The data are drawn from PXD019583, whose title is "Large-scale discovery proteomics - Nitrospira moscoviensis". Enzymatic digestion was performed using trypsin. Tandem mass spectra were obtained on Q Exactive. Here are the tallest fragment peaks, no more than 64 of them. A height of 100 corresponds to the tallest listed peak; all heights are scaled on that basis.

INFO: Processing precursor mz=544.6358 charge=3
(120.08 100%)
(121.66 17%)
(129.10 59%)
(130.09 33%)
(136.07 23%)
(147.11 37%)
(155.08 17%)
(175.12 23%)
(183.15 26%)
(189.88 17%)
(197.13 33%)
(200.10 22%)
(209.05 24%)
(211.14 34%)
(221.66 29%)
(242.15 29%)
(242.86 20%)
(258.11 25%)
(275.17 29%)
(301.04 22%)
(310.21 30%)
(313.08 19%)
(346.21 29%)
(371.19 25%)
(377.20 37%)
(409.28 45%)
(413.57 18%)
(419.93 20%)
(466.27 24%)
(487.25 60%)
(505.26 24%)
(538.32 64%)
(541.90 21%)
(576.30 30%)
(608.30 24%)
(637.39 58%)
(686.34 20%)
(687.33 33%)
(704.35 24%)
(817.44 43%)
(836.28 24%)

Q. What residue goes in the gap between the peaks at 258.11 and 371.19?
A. The observed gap, 113.08, agrees with the residue mass of leucine or isoleucine (L/I), 113.08.

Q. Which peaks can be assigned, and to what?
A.
147.11	y1 +K
377.20	y3 +TE
505.26	y4 +Q
576.30	y5 +A
704.35	y6 +Q
817.44	y7 +L
258.11	b2 +QE
371.19	b3 +L
129.10	y1-H2O
130.09	y1-NH3
487.25	y4-H2O
686.34	y6-H2O
687.33	y6-NH3
466.27	b4-H2O
120.08	immonium F

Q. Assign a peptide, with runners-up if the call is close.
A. QELIFAILQAQTEK 99%

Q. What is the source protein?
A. Transcription termination factor Rho (rho, A0A0K2G8R5), residues 40 to 53.